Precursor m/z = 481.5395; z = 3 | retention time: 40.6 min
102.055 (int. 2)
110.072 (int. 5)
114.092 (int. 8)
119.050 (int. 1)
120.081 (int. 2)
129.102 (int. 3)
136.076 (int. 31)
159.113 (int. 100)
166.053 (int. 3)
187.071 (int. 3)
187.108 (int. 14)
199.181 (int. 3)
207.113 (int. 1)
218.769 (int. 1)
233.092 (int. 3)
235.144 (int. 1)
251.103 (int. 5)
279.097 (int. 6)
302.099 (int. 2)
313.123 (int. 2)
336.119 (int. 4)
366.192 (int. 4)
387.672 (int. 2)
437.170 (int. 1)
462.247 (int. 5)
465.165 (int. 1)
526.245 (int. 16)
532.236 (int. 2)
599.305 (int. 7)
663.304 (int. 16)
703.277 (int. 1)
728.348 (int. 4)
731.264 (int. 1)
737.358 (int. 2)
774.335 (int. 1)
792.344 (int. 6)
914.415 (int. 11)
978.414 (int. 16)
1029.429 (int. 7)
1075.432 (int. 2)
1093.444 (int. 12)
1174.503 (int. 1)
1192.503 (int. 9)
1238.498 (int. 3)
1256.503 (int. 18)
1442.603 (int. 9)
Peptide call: SVYDGEEHGRFM[+15.9949]
Conf.: confident
Could also be: none
PTMs: oxidation on M12 | Formula: C61H87N17O22S | Calculated monoisotopic mass: 1441.5932 Da | Precursor mass error: +2.4 ppm | Matched intensity: 89% | Backbone bonds with an ion: 8 of 11 | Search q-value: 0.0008 | Source protein: Exocyst complex component 6B (EXOC6B, Q9Y2D4) | Residues: 39-50 | Measured neutral mass: 1441.597 Da
Matched peaks: 166.053 y1 | 313.123 y2 | 526.245 y4 | 663.304 y5 | 792.344 y6 | 978.414 y8 | 1093.444 y9 | 1256.503 y10 | 187.108 b2 | 462.247 y4-CH4SO | 599.305 y5-CH4SO | 728.348 y6-CH4SO | 774.335 y6-H2O | 387.672 y6-H2O²⁺ | 914.415 y8-CH4SO | 1075.432 y9-H2O | 1192.503 y10-CH4SO | 1238.498 y10-H2O | 159.113 a2 | 1442.603 p | 187.071 internal-GE | 251.103 internal-YD-CO | 279.097 internal-YD | 302.099 internal-DGE | 336.119 internal-YDG | 465.165 internal-YDGE | 102.055 imm(E) | 110.072 imm(H) | 120.081 imm(F) | 136.076 imm(Y)

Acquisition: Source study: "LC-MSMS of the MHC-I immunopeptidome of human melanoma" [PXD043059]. The sample under study is from Homo sapiens. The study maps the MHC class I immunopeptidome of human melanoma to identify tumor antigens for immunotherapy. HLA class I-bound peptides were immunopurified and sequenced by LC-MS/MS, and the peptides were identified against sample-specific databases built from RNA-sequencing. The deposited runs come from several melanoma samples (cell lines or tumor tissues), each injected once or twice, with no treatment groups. Proteolytic digestion was not part of the sample preparation. Spectra from orbitrap.